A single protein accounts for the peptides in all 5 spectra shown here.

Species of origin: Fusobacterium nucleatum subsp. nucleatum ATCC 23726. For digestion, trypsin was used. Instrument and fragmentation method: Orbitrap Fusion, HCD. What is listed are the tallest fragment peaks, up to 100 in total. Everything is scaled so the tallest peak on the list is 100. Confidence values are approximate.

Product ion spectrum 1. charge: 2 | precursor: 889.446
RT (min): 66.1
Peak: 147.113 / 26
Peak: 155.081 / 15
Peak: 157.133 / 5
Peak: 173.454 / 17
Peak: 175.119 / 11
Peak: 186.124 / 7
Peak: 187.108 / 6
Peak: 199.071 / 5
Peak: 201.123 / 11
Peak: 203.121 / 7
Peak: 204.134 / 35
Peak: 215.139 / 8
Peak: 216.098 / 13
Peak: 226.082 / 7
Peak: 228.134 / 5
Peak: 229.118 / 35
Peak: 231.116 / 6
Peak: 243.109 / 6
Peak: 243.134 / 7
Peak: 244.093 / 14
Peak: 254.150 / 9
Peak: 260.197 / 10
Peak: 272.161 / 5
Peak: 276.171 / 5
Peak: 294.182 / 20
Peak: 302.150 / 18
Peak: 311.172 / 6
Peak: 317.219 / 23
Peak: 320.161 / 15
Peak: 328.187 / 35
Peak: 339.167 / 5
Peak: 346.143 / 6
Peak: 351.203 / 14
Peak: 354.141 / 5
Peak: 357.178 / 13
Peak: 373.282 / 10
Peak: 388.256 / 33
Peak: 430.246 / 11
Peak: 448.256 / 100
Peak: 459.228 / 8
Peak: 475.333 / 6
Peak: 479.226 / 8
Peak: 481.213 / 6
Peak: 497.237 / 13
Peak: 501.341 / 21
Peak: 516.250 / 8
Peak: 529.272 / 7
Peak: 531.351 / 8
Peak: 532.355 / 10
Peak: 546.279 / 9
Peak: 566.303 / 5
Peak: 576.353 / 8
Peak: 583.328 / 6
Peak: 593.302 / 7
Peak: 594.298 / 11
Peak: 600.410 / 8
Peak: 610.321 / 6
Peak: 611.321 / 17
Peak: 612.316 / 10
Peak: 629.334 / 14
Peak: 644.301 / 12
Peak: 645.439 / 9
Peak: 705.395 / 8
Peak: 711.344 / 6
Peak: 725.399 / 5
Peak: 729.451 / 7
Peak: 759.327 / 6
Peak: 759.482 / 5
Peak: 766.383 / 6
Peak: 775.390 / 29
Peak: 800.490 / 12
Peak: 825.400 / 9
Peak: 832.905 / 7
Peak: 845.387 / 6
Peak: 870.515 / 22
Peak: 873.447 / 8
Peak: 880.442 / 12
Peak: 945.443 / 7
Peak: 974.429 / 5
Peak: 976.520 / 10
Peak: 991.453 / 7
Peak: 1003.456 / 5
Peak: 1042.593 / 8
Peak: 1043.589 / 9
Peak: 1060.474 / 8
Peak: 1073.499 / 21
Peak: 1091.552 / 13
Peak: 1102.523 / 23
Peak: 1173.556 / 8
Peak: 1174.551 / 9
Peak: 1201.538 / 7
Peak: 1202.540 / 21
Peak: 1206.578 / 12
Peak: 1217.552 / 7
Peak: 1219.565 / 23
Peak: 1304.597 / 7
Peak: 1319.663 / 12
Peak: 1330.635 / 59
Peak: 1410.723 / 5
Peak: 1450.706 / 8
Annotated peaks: y4 (448.256) | b11 (1330.635) | b3 (328.187) | b2 (229.118) | y13(2+) (775.390) | y1 (147.113) | b10 (1202.540) | b9 (1073.499) | y2 (294.182) | internal PGF (302.150) | y3 (351.203) | y9 (1091.552) | y10 (1206.578) | parent-H2O(2+) (880.442) | y11 (1319.663) | a2 (201.123) | y4-H2O (430.246) | y8 (976.520) | a10 (1174.551) | y9(2+) (546.279) | y5 (576.353) | b4 (459.228) | y6 (705.395) | y12 (1450.706) | internal RDEK (529.272) | y14(2+) (832.905) | internal DVM (346.143) | y13-H2O(2+) (766.383) | y2-H2O (276.171)
Peptide matches:
#1 IDVMLDDRDEKPGFK 99%
Probably mixed in: SSNTDTQNQAEVIALGK, 2+, precursor 888.44. Ions: y2 (204.134) | y3 (317.219) | y4 (388.256) | y5 (501.341) | y6 (600.410) | y7 (729.451) | y8 (800.490) | y10 (1042.593)

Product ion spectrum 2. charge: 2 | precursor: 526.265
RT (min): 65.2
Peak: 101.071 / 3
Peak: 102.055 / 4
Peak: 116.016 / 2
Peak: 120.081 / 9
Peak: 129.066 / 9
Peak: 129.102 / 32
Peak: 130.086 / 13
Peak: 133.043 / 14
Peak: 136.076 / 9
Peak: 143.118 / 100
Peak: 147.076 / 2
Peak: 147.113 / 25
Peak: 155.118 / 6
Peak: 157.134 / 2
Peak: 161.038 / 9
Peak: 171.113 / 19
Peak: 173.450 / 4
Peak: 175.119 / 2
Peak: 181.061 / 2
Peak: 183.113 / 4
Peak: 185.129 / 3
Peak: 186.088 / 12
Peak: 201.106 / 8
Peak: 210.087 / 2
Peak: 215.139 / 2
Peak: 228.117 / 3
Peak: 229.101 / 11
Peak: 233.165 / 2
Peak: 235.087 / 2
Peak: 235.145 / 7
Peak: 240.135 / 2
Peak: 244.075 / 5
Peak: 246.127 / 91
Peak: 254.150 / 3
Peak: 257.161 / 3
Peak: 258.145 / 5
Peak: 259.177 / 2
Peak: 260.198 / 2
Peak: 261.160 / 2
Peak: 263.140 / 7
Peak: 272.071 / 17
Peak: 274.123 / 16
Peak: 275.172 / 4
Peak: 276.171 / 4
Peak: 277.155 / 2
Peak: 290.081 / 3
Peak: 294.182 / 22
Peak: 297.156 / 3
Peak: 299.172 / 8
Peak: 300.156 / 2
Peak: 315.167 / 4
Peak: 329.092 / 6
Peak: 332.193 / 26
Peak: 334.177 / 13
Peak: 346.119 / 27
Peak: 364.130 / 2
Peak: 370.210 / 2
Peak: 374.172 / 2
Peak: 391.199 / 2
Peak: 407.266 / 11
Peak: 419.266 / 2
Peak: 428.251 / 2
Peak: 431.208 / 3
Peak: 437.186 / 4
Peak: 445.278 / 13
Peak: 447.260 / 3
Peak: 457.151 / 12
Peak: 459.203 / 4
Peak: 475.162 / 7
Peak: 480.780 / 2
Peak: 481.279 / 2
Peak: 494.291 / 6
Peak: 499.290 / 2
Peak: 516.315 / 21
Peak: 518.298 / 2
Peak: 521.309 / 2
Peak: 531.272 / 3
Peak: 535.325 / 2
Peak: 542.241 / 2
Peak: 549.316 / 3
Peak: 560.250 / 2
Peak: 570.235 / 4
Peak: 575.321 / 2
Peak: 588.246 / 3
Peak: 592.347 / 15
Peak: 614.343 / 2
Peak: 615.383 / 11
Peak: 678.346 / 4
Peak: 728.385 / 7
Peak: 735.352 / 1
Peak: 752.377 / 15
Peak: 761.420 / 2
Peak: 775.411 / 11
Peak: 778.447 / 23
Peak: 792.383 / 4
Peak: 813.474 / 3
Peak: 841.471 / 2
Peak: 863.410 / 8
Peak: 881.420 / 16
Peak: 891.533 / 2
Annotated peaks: a2 (143.118) | y1-H2O (129.102) | internal C(cam)GQ (346.119) | y1 (147.113) | y2 (294.182) | b2 (171.113) | y7 (881.420) | y5 (592.347) | y6 (752.377) | immonium C(cam) (133.043) | y1-NH3 (130.086) | y3 (407.266) | immonium F (120.081) | internal GQI (299.172) | y7-H2O (863.410) | internal EC(cam)GQ (475.162) | immonium E (102.055) | y2-H2O (276.171) | internal C(cam)GQI (459.203) | immonium Q (101.071) | y5-NH3 (575.321) | y4 (535.325) | y2-NH3 (277.155) | y4-NH3 (518.298) | b3 (300.156) | y6-NH3 (735.352)
Peptide matches:
#1 GIEC(cam)GQIFK 99%
Probably mixed in: C(cam)IYVAIGQK, 2+, precursor 526.29. Ions: b2 (274.123) | y2 (275.172) | y3 (332.193) | b3 (437.186) | y4 (445.278) | y5 (516.315) | y6 (615.383) | y7 (778.447) | y8 (891.533)

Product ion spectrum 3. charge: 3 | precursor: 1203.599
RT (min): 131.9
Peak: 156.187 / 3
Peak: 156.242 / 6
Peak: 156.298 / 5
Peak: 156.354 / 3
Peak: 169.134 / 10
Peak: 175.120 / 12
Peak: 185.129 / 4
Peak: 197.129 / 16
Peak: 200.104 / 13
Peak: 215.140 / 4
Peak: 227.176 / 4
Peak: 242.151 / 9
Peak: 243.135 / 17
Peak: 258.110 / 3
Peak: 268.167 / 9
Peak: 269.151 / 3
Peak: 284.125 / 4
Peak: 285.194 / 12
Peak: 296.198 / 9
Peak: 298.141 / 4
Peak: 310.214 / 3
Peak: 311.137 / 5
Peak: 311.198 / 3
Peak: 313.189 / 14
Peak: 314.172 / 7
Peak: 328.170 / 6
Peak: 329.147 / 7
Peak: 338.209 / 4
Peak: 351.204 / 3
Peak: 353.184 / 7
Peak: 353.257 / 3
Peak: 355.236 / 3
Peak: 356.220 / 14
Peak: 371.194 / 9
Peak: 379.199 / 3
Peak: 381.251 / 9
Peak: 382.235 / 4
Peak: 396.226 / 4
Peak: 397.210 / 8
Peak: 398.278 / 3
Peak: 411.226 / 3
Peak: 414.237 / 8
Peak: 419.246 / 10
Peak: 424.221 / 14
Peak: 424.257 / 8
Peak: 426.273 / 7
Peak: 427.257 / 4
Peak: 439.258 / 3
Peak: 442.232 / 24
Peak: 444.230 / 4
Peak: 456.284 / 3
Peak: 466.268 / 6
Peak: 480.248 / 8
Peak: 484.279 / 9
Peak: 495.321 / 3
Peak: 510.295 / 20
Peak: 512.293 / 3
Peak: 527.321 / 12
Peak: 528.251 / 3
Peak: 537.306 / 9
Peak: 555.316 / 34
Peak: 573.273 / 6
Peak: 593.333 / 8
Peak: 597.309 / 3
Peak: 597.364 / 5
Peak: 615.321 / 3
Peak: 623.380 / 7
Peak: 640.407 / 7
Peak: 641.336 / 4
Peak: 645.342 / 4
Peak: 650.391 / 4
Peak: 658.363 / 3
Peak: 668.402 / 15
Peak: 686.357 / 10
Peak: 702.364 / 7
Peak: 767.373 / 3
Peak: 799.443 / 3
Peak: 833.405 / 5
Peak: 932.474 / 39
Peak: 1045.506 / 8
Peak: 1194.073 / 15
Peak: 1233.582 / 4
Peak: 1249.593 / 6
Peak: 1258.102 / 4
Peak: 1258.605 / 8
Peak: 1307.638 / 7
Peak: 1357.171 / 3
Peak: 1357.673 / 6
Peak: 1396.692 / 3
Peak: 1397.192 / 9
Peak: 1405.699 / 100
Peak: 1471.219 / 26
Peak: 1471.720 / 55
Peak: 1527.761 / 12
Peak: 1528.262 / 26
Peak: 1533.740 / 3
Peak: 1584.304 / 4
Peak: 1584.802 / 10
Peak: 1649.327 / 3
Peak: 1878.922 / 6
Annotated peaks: y24(2+) (1405.699) | y25(2+)+i (1471.720) | y8 (932.474) | b6 (555.316) | y25(2+) (1471.219) | y26(2+)+i (1528.262) | b5 (442.232) | internal LE (243.135) | internal PV (197.129) | b7 (668.402) | y20(2+) (1194.073) | b5-H2O (424.221) | b4 (313.189) | internal LEL (356.220) | b3 (200.104) | y26(2+) (1527.761) | a4 (285.194) | a6 (527.321) | y1 (175.120) | y3 (419.246) | y27(2+)+i (1584.802) | internal PV-CO (169.134) | y24-NH3(2+) (1397.192) | b6-H2O (537.306) | internal GALE (371.194) | internal PVV (296.198) | internal GAL (242.151) | internal PVVQ (424.257) | y17(2+) (1045.506) | a5 (414.237) | y21(2+)+i (1258.605) | y5-H2O(2+) (314.172) | y22(2+) (1307.638) | y6 (702.364) | a7 (640.407) | y21-NH3(2+) (1249.593) | y23(2+)+i (1357.673) | internal MPV (328.170) | y7 (833.405) | y21(2+) (1258.102) | internal GPE (284.125) | internal AL (185.129) | y5 (645.342) | internal VQPA (396.226) | internal LE-CO (215.140) | internal LEL-H2O (338.209) | y27(2+) (1584.304) | b7-H2O (650.391) | y10 (1233.582) | internal LL (227.176) | internal PAE (298.141) | internal ALEL (427.257) | internal PAEL (411.226) | b8 (799.443) | y23(2+) (1357.171) | internal PAELW (597.309) | y24-H2O(2+) (1396.692) | y13 (1533.740) | internal QE (258.110) | y13(2+) (767.373)
Peptide matches:
#1 AGALELLMPVVQPAELWQESGRWDVMGPEMLR 90%

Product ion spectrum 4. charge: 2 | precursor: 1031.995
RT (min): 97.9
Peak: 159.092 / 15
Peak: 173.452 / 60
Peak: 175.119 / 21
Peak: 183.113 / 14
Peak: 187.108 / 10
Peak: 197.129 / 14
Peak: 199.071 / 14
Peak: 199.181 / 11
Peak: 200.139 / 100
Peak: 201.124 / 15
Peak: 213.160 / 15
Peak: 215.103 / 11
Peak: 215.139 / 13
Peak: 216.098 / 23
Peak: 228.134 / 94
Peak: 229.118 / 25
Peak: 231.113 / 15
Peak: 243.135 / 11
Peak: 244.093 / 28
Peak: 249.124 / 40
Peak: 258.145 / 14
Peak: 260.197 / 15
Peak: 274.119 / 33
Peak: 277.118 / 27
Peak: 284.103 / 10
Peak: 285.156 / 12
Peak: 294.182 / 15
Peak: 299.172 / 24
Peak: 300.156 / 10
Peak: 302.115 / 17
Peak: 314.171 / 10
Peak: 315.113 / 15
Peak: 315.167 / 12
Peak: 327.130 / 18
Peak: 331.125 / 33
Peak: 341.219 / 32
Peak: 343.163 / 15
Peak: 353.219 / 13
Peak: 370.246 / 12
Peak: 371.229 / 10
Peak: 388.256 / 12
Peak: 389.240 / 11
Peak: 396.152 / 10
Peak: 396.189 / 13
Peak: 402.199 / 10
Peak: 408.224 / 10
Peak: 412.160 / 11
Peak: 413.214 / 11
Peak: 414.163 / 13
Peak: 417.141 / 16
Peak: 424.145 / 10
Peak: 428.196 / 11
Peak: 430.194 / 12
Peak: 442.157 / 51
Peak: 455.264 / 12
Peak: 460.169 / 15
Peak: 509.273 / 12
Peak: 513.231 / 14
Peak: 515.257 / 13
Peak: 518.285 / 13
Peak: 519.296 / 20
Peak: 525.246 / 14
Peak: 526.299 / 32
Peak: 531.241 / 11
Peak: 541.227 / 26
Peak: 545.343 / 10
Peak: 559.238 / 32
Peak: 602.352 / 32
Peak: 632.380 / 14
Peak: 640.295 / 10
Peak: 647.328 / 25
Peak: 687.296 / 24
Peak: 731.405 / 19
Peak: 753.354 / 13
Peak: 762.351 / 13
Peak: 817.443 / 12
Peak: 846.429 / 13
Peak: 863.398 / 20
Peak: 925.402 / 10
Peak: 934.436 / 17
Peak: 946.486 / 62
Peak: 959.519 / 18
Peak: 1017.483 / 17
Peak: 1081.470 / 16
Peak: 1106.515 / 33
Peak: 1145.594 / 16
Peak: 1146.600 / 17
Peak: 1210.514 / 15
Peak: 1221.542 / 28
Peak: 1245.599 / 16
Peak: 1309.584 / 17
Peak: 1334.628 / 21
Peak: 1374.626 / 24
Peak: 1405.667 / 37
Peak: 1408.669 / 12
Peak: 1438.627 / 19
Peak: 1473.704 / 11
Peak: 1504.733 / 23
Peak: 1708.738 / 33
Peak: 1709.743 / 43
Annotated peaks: a2 (200.139) | b2 (228.134) | b3 (341.219) | b5 (526.299) | y5 (647.328) | internal LNA (299.172) | y12-CH4SO (1374.626) | y7 (863.398) | y12 (1438.627) | y11 (1309.584) | y8 (934.436) | y9 (1081.470) | y10 (1210.514) | y2-H2O (258.145) | y6 (762.351) | y4 (518.285) | internal NAV (285.156) | b4 (455.264) | b5-NH3 (509.273) | y3 (389.240) | y13-CH4SO (1473.704) | internal AVE (300.156) | y3-H2O (371.229)
Peptide matches:
#1 NILNAVEVEM(ox)ATDEEIEK 99%
Probably mixed in: ESGADVVALDC(cam)PGC(cam)LMQIK, 2+, precursor 1031.98. Ions: y2 (260.197) | y3 (388.256) | b5 (460.169) | y4 (519.296) | b6 (559.238) | y5 (632.380) | y8 (946.486) | y9 (1106.515) | y10 (1221.542) | y11 (1334.628) | y12 (1405.667) | y13 (1504.733)

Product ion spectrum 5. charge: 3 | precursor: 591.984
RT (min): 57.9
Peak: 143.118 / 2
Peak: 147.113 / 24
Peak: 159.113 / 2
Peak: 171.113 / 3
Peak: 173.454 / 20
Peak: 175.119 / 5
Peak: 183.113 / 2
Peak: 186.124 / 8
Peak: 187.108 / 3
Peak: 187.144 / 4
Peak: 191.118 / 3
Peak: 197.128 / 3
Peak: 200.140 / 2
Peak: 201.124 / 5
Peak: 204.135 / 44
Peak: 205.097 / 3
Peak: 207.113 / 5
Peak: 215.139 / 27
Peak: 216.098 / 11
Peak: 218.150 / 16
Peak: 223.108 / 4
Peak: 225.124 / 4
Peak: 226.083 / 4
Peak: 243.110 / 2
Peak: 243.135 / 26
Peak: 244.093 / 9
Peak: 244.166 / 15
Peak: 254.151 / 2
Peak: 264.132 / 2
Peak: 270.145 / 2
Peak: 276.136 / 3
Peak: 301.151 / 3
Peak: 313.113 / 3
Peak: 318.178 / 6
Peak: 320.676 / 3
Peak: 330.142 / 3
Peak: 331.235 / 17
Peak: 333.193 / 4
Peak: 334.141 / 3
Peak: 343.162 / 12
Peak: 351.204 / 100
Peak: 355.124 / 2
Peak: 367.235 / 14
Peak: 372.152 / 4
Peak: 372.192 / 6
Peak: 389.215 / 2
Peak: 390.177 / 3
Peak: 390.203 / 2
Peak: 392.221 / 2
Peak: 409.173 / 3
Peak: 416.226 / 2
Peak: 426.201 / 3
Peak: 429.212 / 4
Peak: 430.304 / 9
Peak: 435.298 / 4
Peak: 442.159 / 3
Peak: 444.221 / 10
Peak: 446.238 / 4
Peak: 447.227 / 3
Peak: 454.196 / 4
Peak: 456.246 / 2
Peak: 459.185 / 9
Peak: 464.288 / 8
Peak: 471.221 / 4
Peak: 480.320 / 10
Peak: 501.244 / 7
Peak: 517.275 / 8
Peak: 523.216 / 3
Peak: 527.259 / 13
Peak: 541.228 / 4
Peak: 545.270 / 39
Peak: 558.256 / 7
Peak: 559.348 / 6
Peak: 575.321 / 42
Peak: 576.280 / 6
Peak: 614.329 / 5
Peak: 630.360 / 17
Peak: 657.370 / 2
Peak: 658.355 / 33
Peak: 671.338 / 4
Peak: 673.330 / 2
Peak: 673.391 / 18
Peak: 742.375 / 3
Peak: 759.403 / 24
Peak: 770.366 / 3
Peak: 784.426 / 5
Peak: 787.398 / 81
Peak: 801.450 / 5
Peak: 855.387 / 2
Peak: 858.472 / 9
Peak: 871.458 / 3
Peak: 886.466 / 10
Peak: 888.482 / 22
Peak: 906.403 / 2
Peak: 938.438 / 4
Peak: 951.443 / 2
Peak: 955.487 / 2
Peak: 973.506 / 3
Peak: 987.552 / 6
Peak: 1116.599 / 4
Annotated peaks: b7 (787.398) | b5 (545.270) | b6 (658.355) | y1 (147.113) | a7 (759.403) | y8 (888.482) | y6 (673.391) | a6 (630.360) | y3 (331.235) | y2 (218.150) | b5-H2O (527.259) | internal NEV (343.162) | b4 (444.221) | b8 (886.466) | a8 (858.472) | internal SQNE (459.185) | y4 (430.304) | a5 (517.275) | y9 (987.552) | y5 (559.348) | y7 (801.450) | y7-NH3 (784.426) | y2-NH3 (201.124) | internal QNE (372.152) | internal QNEV (471.221) | y10 (1116.599) | internal VSQN (429.212) | b6-H2O(2+) (320.676) | internal SQN (330.142) | b9 (973.506) | b7-NH3 (770.366) | y8-NH3 (871.458) | y2-H2O (200.140) | internal NEVI (456.246) | a4 (416.226) | b5-H2O(2+) (264.132) | b9-H2O (955.487) | y7-H2O(2+) (392.221)
Peptide matches:
#1 RTGETLEVSQNEVIAK 99%

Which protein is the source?
Proline--tRNA ligase (proS, Q8RIE2).

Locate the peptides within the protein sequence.
AGALELLMPVVQPAELWQESGRWDVMGPEMLR (64-95), NILNAVEVEMATDEEIEK (308-325), GIECGQIFK (404-412), IDVMLDDRDEKPGFK (500-514), RTGETLEVSQNEVIAK (544-559).

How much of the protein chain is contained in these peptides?
90 of 567 residues; coverage 16%.